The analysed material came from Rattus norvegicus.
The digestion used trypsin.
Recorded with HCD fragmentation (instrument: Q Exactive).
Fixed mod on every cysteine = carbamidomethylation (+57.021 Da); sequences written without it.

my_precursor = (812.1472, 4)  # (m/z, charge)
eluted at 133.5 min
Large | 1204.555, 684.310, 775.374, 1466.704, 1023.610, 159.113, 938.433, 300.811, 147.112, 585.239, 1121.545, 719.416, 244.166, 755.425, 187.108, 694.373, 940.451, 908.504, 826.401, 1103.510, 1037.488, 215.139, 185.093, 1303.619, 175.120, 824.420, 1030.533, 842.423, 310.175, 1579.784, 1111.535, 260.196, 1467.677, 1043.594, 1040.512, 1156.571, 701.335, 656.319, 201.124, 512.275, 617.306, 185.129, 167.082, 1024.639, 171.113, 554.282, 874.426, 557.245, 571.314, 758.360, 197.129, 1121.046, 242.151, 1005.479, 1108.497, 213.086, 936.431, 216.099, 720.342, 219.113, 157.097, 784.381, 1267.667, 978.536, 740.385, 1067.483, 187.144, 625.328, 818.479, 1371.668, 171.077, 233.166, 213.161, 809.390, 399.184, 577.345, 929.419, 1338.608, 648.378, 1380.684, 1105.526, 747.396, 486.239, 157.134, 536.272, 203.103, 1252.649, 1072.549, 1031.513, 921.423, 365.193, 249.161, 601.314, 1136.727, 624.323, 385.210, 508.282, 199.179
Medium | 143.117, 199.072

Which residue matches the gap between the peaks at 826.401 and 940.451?
The step is 114.050; asparagine (N) has residue mass 114.043 and matches it.

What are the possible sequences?
QIDTLAAEYPSVTNYLYVTYNGQEHDIK
Conf.: very strong, 99%
Other candidates: -

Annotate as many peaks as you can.
ion	m/z
y(1)	147.112
b(2)	242.151
y(2)	260.196
internal LAAE	385.210
y(4)	512.275
b(5)-NH3	554.282
b(5)	571.314
b(6)-NH3	625.328
y(7)-NH3	809.390
b(8)-H2O	824.420
y(7)	826.401
b(8)	842.423
y(8)	940.451
b(9)	1005.479
y(9)	1103.510
y(19)++	1121.046
y(19)++ isotope	1121.545
y(10)	1204.555
y(11)	1303.619
b(13)-H2O	1371.668
y(12)	1466.704
y(13)	1579.784

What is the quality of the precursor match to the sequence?
The error is +1.0 ppm relative to the theoretical m/z of 812.1464.